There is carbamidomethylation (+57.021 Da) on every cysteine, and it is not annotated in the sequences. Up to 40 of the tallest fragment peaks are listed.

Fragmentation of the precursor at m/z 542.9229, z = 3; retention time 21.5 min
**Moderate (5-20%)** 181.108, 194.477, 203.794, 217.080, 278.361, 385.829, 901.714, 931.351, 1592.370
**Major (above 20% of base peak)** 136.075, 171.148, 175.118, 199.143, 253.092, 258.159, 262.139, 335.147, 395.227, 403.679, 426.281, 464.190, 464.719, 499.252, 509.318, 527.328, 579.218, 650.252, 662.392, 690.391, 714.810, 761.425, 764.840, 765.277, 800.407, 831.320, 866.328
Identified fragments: 175.12 [y1 +R] | 335.15 [y2 +C] | 464.19 [y3 +E] | 579.22 [y4 +D] | 650.25 [y5 +A] | 765.28 [y6 +D] | 866.33 [y7 +T] | 426.28 [b4] | 527.33 [b5 +T] | 690.39 [b6 +Y] | 761.43 [b7 +A] | 509.32 [b5-H2O] | 662.39 [a6] | 171.15 [int(VV-CO)] | 199.14 [int(VV)] | 217.08 [int(TD)] | 136.08 [imm(Y)]
Ranked matches:
#1 RVVATYATDADECR, confident
Elemental formula: C66H107N21O25S
Calculated mass: 1625.7468 Da
Bond coverage: 10 of 13
Protein's organism: Mycolicibacterium smegmatis

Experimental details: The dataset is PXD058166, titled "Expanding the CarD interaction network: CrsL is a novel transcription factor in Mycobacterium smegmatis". The biological material was derived from Mycolicibacterium smegmatis. The sample: material: cells; genotype: CarD-FLAG; treatment: anhydrotetracycline induction; dose: 1 ng/mL anhydrotetracycline; time: exponential phase (6 h); medium: Middlebrook 7H9 with 0.2% glycerol and 0.05% Tween 80; extract: anti-FLAG immunoprecipitation eluate. Digestion protease: trypsin. Acquisition details: instrument Orbitrap Fusion Lumos, fragmentation HCD.